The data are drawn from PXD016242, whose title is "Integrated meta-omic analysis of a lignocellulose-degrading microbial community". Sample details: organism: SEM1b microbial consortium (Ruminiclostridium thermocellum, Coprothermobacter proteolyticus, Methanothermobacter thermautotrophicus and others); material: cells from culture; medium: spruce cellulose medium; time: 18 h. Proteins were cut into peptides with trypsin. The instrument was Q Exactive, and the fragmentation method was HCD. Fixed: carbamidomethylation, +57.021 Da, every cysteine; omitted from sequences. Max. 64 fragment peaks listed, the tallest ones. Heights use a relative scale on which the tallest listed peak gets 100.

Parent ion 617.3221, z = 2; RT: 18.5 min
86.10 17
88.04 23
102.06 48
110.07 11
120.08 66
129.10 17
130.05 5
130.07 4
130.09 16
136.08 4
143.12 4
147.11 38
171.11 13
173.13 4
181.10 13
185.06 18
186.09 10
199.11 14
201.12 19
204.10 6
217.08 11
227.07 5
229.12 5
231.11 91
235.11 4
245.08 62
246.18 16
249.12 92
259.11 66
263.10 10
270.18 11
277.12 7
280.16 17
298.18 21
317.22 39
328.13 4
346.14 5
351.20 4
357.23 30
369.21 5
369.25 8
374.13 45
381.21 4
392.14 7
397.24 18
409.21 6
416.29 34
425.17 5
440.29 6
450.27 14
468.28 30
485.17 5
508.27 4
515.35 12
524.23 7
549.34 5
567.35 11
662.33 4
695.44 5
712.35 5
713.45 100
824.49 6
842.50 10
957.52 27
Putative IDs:
- EFDEPTVVAVK (secure, 99%)
PTMs: none; Intensity explained: 79%; Bonds covered: 8 of 10; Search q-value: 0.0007; Precursor neutral mass: 1232.630 Da
Explained peaks: {"y1": 147.11, "y2": 246.18, "y3": 317.22, "y4": 416.29, "y5": 515.35, "y7": 713.45, "y7 2+": 357.23, "y8": 842.50, "y9": 957.52, "b2": 277.12, "b3": 392.14, "y1-H2O": 129.10, "y1-NH3": 130.09, "y7-H2O": 695.44, "y8-H2O": 824.49, "b2-H2O": 259.11, "b3-H2O": 374.13, "a1": 102.06, "a2": 249.12, "int(VA-CO)": 143.12, "int(VA)": 171.11, "int(TV-CO)": 173.13, "int(PT-H2O)": 181.10, "int(PT)": 199.11, "int(TV)": 201.12, "int(DE-CO)": 217.08, "int(DE-H2O)": 227.07, "int(FD-CO)": 235.11, "int(DE)": 245.08, "int(FD)": 263.10, "int(VVA)": 270.18, "int(PTV-H2O)": 280.16, "int(PTV)": 298.18, "int(VVAV)": 369.25, "int(PTVV)": 397.24, "int(PTVVA)": 468.28, "int(PTVVAV)": 567.35, "Imm-D": 88.04, "Imm-F": 120.08}